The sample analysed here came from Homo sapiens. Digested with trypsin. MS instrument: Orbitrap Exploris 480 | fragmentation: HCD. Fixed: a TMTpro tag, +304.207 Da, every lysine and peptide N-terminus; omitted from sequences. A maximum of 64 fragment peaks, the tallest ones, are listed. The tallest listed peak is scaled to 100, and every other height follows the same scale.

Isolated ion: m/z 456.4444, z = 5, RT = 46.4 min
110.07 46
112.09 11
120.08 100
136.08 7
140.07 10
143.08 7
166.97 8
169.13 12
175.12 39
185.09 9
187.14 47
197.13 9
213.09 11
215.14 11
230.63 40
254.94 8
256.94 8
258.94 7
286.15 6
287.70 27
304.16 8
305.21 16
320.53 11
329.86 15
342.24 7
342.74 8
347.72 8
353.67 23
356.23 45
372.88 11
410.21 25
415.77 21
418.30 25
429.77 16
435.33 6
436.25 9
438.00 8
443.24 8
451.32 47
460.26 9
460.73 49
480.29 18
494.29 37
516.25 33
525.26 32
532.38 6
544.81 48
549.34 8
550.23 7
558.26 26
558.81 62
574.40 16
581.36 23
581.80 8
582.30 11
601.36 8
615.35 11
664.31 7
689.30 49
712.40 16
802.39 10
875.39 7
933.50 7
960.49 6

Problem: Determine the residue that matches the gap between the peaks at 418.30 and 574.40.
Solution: A gap of 156.10 fits arginine (R), residue mass 156.10.

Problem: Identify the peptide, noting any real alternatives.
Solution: LRHFEELETIMDRER
Conf.: 99%

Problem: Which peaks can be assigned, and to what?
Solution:
y1 175.12
y2 304.16
y3 460.26
y3++ 230.63
y5++ 353.67
y6++ 410.21
y7++ 460.73
y8++ 525.26
y9++ 581.80
b1 418.30
b2 574.40
b2++ 287.70
b3++ 356.23
b4++ 429.77
b5++ 494.29
b5+++ 329.86
b6++ 558.81
b6+++ 372.88
b7++ 615.35
y2-H2O 286.15
y3-NH3 443.24
y4-NH3 558.26
y5-NH3 689.30
y6-NH3 802.39
y8-H2O++ 516.25
b3-NH3++ 347.72
internal TI-CO 187.14
internal TI-H2O 197.13
internal TI 215.14
imm H 110.07
imm R-NH3 112.09
imm F 120.08
tag ion 305.21
y9++ M+1 582.30